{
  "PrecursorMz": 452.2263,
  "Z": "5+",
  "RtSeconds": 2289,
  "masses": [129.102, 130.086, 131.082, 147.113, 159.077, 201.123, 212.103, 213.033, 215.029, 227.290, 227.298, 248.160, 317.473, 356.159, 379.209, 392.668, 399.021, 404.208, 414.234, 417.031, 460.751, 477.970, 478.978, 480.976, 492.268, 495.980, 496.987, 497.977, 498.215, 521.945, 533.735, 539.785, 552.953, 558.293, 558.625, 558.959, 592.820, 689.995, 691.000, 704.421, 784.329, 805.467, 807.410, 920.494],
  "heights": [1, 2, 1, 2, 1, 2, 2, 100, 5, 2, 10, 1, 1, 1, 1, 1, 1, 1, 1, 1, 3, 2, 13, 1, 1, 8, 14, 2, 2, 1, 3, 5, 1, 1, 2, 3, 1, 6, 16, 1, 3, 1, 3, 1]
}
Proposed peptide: VAHVDDM[Oxidation]PNALSALSDLHAHK (85%)
PTMs: oxidation on M7 | Elemental formula: C96H153N29O32S | Theoretical neutral mass: 2256.0957 Da | Error: -0.3 ppm | Intensity explained: 12% | Cleavages seen: 8 of 20 | From protein: Hemoglobin subunit alpha (HBA1, P69905) | Position in protein: 71-91 | Residues whose order the peaks leave open: V1-M7, P8-N9, S12-A13, S15-L17, H18-H20
Assignments: 147.113 -> y1; 492.268 -> y4; 807.410 -> y7; 404.208 -> y7²⁺; 920.494 -> y8; 460.751 -> y8²⁺; 539.785 -> y10²⁺; 784.329 -> b7; 392.668 -> b7²⁺; 498.215 -> b9²⁺; 533.735 -> b10²⁺; 129.102 -> y1-H2O; 130.086 -> y1-NH3

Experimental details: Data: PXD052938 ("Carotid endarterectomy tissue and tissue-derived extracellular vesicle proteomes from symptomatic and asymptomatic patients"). The analysed material came from Homo sapiens. The proteins underwent trypsin digestion. Spectra were acquired by HCD fragmentation; the instrument was Orbitrap Exploris 480.